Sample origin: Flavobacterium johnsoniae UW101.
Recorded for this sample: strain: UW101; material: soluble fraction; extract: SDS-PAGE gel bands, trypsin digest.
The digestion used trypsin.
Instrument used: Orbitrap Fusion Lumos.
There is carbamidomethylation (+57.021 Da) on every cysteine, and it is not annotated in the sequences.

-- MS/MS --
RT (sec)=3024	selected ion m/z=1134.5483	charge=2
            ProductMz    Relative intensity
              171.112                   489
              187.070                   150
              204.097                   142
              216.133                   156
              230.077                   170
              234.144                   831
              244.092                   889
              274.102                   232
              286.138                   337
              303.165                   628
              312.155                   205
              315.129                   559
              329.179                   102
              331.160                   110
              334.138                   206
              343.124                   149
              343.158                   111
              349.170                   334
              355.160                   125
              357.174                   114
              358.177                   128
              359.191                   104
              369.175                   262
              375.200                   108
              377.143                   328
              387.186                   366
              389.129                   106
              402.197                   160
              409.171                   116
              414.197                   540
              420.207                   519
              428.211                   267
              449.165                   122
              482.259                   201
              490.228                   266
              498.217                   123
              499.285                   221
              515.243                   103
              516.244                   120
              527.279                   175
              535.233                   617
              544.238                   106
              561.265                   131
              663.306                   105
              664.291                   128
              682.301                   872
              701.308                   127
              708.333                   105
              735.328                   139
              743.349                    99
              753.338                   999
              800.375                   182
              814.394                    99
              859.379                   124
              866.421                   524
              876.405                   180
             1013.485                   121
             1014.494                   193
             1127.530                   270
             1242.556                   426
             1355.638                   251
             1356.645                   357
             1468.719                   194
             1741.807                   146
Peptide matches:
  VADQISDALIDNFLAFDADSK	99%
Modifications: none
Monoisotopic mass: 2267.0958 Da
Matched intensity: 78%
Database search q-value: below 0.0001
From protein: S-adenosylmethionine synthase (metK, A5FJU1)
Precursor neutral mass: 2267.082 Da
Peaks accounted for: y7 at 753.338 | internal DQ at 244.092 | y6 at 682.301 | y2 at 234.144 | y5 at 535.233 | internal ADQ at 315.129 | b4 at 414.197 | y8 at 866.421 | y4 at 420.207 | b2 at 171.112 | y11 at 1242.556 | internal ISDA at 387.186 | y12 M+1 at 1356.645 | b3 at 286.138 | y3 at 349.170 | internal DNF at 377.143 | y10 at 1127.530 | internal ADQI at 428.211 | internal IDNF at 490.228 | y12 at 1355.638 | internal SDA at 274.102 | a5 at 499.285 | internal AFD at 334.138 | y13 at 1468.719 | b8 at 800.375 | b5 at 527.279 | internal DN at 230.077 | y4-H2O at 402.197 | y2-H2O at 216.133 | internal AD at 187.070 | y16 at 1741.807 | y7-H2O at 735.328 | y6-H2O at 664.291 | internal FDAD at 449.165 | y9 at 1013.485 | internal DQI at 357.174 | internal IDN at 343.158 | y3-H2O at 331.160 | internal NFL at 375.200 | internal DADS at 389.129 | internal QIS at 329.179